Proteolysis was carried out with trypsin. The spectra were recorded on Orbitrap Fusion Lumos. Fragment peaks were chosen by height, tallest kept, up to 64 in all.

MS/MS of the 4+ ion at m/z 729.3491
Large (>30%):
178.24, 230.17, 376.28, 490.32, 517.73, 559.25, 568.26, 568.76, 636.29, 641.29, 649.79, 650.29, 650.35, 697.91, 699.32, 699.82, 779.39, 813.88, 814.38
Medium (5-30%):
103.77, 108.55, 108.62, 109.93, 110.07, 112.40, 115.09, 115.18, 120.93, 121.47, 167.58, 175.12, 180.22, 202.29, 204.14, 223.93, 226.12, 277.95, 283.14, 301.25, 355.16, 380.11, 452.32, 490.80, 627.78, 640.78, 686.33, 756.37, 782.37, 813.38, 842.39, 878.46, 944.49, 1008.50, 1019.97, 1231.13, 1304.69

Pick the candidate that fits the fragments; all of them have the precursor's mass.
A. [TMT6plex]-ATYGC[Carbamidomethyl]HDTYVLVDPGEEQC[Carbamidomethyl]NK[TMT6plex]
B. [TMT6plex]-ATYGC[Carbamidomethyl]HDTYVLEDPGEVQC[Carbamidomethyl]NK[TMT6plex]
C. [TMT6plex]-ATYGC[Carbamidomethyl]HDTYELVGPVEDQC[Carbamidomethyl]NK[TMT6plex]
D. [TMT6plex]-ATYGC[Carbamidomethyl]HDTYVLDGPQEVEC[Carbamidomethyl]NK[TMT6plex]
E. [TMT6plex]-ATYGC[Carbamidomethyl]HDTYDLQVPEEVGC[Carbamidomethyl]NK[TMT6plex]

The answer is D. Matches (b and y ions) = 8 for A, 8 for B, 7 for C, 11 for D and 7 for E.

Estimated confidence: very high
Labelled peaks: {"779.39": "y4", "230.17": "cleaved tag", "568.76": "b8++ isotope", "650.35": "y3", "568.26": "b8++", "814.38": "b12++ 2nd isotope", "559.25": "b8-H2O++", "699.32": "b10++", "517.73": "b7++", "649.79": "b9++", "490.32": "y2", "376.28": "y1", "813.88": "b12++ isotope", "782.37": "b5", "878.46": "y5", "813.38": "b12++", "640.78": "b9-H2O++", "283.14": "internal GPQ", "355.16": "internal PQE", "110.07": "Imm-H"}